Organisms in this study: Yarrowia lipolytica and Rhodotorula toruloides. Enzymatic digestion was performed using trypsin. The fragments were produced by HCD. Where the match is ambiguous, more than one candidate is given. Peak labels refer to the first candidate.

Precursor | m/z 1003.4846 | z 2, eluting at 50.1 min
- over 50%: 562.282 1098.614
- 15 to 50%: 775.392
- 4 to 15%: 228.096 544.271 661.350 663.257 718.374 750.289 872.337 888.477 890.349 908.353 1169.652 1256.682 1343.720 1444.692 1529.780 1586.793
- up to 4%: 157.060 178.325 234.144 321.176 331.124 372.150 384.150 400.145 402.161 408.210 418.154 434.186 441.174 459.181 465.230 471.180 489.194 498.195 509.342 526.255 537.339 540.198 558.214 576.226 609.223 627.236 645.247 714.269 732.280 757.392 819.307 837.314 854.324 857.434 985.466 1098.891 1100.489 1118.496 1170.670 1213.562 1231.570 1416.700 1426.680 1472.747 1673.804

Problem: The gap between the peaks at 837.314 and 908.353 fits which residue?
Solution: The residue mass of alanine (A) is 71.037, which matches the gap of 71.039.

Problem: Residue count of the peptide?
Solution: 23 amino acid residues.

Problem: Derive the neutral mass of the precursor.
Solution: 2004.955 Da, i.e. (m/z − 1.00728) × 2.

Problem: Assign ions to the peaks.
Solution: 234.14 is y2, 321.18 is y3, 408.21 is y4, 465.23 is y5, 562.28 is y6, 661.35 is y7, 718.37 is y8, 775.39 is y9, 888.48 is y10, 1098.61 is y12, 1169.65 is y13, 1256.68 is y14, 1343.72 is y15, 1472.75 is y16, 1529.78 is y17, 1586.79 is y18, 663.26 is b8, 750.29 is b9, 837.31 is b10, 908.35 is b11, 1118.50 is b13, 1231.57 is b14, 1444.69 is b17, 544.27 is y6-18, 757.39 is y9-18, 157.06 is b2-18, 228.10 is b3-18, 402.16 is b5-18, 459.18 is b6-18, 645.25 is b8-18, 732.28 is b9-18, 819.31 is b10-18, 890.35 is b11-18, 1100.49 is b13-18, 1213.56 is b14-18, 1426.68 is b17-18, 1416.70 is a17, 331.12 is internal SGGE, 537.34 is internal PLLGGV

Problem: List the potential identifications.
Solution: SSASSGGESSAPLLGGVPGSSSK
Confidence in the match: 99%
Competing matches: none

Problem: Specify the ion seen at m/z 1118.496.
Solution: The signal at m/z 1118.496 corresponds to b13, namely the first 13 residues (SSASSGGESSAPL), charge 1+.

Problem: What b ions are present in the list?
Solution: b8, b9, b10, b11, b13, b14 and b17.